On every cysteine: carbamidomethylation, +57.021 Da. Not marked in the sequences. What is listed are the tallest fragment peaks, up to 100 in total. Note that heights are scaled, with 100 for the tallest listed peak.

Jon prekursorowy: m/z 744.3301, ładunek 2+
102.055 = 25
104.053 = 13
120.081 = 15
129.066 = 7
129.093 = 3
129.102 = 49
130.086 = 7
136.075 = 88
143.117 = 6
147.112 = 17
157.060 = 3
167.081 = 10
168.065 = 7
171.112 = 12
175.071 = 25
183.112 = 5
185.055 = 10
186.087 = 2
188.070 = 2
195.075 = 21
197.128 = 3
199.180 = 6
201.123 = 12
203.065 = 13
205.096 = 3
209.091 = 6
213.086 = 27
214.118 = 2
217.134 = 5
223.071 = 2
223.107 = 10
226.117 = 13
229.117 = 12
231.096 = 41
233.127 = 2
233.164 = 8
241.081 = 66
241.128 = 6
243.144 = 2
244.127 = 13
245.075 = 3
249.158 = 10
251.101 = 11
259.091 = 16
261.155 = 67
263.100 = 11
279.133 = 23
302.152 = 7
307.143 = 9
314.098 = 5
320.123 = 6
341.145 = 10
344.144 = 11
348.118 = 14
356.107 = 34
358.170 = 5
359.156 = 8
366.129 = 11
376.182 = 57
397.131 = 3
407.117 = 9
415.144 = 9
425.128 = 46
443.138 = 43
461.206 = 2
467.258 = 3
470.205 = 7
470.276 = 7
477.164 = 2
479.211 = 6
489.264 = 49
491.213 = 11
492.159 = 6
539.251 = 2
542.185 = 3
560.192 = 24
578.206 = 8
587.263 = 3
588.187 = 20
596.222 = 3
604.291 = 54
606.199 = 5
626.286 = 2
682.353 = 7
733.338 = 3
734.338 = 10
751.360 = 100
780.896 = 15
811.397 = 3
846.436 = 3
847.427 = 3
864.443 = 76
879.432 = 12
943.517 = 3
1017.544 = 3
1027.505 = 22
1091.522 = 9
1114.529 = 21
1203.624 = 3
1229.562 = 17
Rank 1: EEDSYLFDLDNK (near certain, 99%)
Molecular formula: C65H94N14O26
Mass error: -0.5 ppm
Explained intensity: 70%
Backbone bonds with an ion: 10 of 11
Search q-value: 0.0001
Protein match: Histone-lysine N-methyltransferase EHMT1 (EHMT1, Q9H9B1)
Taxon: Homo sapiens
Observed mass: 1486.646 Da
Residues whose order the peaks leave open: none
Assigned peaks: {"a(1)": 102.055, "Imm-F": 120.081, "y(1)-18": 129.102, "y(1)-17": 130.086, "Imm-Y": 136.075, "y(1)": 147.112, "int DS-28": 175.071, "int DS-18": 185.055, "int DL-28": 201.123, "int DS": 203.065, "int SY-28": 223.107, "int DL": 229.117, "a(2)": 231.096, "b(2)-18": 241.081, "y(2)-18": 243.144, "y(2)-17": 244.127, "int ED": 245.075, "int SY": 251.101, "b(2)": 259.091, "y(2)": 261.155, "int FD": 263.100, "int DLD": 344.144, "int DSY-18": 348.118, "b(3)-18": 356.107, "y(3)-18": 358.170, "y(3)-17": 359.156, "int DSY": 366.129, "y(3)": 376.182, "b(4)-18": 443.138, "int DSYL": 479.211, "y(4)": 489.264, "int FDLD": 491.213, "int YLFD": 539.251, "y(5)-17": 587.263, "y(5)": 604.291, "b(5)-18": 606.199, "y(6)-17": 734.338, "y(6)": 751.360, "y(7)-18": 846.436, "y(7)": 864.443, "y(8)": 1027.505, "y(9)": 1114.529, "y(10)": 1229.562}

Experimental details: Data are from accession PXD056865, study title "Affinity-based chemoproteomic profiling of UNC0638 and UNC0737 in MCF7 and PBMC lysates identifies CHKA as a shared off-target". Sample: Homo sapiens. Sample details: strain: peripheral blood mononuclear cells; material: whole cell lysate; extract: affinity pull-down on immobilised UNC0965 (biotinylated UNC0638). Enzyme used for proteolysis: trypsin. Data were collected on Q Exactive. Fragments with a clear isotope pattern were recalculated as singly charged ions.